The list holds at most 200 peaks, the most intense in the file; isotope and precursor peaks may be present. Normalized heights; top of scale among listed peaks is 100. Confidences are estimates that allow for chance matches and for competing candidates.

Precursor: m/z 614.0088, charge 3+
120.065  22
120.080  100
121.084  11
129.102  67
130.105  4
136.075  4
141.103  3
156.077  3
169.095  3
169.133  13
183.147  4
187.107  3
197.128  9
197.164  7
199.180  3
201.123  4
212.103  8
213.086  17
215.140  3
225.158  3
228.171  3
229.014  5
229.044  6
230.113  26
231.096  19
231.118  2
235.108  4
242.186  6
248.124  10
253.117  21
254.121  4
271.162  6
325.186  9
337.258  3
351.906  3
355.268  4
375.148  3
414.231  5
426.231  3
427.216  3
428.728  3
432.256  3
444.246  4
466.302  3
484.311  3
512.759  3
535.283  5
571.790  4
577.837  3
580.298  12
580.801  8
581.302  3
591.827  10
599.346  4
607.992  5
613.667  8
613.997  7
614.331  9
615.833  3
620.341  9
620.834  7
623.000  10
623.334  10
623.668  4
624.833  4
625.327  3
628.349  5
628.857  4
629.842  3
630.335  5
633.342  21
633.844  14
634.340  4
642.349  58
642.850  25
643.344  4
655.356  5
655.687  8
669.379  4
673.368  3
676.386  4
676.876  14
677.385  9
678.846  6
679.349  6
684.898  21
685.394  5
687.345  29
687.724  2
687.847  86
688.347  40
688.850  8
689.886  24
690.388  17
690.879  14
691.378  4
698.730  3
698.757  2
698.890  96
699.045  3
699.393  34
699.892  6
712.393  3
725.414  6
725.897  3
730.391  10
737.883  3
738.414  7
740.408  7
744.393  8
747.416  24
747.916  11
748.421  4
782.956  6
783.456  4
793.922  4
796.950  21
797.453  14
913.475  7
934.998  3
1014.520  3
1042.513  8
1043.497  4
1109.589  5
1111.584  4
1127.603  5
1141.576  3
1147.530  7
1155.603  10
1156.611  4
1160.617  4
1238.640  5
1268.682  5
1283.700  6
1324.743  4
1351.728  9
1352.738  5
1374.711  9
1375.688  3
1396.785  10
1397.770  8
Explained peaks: 120.065 -> y1, 248.124 -> y2, 444.246 -> y4, 678.846 -> y12^2, 242.186 -> b2, 355.268 -> b3, 484.311 -> b4, 535.283 -> b9^2, 591.827 -> b10^2, 1283.700 -> b11, 642.349 -> b11^2, 1396.785 -> b12, 698.890 -> b12^2, 747.416 -> b13^2, 796.950 -> b14^2, 230.113 -> y2-H2O, 231.096 -> y2-NH3, 426.231 -> y4-H2O, 427.216 -> y4-NH3, 225.158 -> b2-NH3, 337.258 -> b3-H2O, 169.133 -> b3-H2O^2, 466.302 -> b4-H2O, 633.342 -> b11-H2O^2, 689.886 -> b12-H2O^2, 738.414 -> b13-H2O^2, 325.186 -> internal PVQ, 231.118 -> y2-H2O iso1, 633.844 -> b11-H2O^2 iso1, 634.340 -> b11-H2O^2 iso2, 642.850 -> b11^2 iso1, 679.349 -> y12^2 iso1, 690.388 -> b12-H2O^2 iso1, 699.393 -> b12^2 iso1, 699.892 -> b12^2 iso2, 747.916 -> b13^2 iso1, 748.421 -> b13^2 iso2, 797.453 -> b14^2 iso1
Sequence: KLLEGEENRITIPVQT
Confidence: 99%
Alternatives: n/a
Calculated mass: 1839.0102 Da | Bonds covered: 10 of 15 | Precursor neutral mass: 1839.005 Da | Specificity: one end was not made by the enzyme | Stretches of unproven order: K1-L2, G5-R9

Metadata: Organism of origin: Homo sapiens. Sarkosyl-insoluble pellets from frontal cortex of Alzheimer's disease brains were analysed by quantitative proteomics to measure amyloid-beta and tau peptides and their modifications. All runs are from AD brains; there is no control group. Sample details: material: frontal cortex; clinical group: Alzheimer's disease. Proteins were digested with Lys-N. Fragmentation: HCD; instrument: Orbitrap Eclipse.